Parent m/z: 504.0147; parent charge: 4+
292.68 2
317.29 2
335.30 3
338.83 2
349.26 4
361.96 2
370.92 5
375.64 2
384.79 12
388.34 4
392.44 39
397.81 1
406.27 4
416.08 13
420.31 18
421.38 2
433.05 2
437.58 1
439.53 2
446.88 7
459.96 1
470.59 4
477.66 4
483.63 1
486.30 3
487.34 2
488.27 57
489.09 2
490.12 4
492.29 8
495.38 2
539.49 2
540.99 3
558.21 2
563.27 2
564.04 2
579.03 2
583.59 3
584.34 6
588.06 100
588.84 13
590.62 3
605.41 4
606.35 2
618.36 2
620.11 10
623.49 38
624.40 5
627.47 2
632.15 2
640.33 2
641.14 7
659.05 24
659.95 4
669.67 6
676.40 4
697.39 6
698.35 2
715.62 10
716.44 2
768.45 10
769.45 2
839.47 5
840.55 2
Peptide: M(ox)GHIELAAPVTHIWFFK (0.99)
Modifications: oxidation on M1
Mass error: -2.2 ppm
Intensity explained: 58%
Backbone bonds with an ion: 5 of 16
Neutral mass: 2012.030 Da
Stretches of unproven order: M1-E5, V10-K17
Identified fragments: 588.06 [y9 2+], 392.44 [y9 3+], 623.49 [y10 2+], 659.05 [y11 2+], 420.31 [b8 2+], 416.08 [y10 3+], 384.79 [b7 2+], 768.45 [b7], 715.62 [y12 2+], 697.39 [b6], 584.34 [b5], 839.47 [b8], 769.45 [b7 iso1], 840.55 [b8 iso1], 539.49 [y8 2+], 698.35 [b6 iso1]

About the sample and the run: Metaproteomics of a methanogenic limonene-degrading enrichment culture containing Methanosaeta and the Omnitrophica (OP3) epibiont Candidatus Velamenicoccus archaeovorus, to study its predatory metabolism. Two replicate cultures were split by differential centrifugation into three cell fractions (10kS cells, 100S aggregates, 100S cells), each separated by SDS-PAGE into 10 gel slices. Cleavage enzyme: trypsin. Fragmentation: CID; instrument: LTQ Orbitrap Velos. Fragment masses are of low resolution, good to about 0.5 m/z.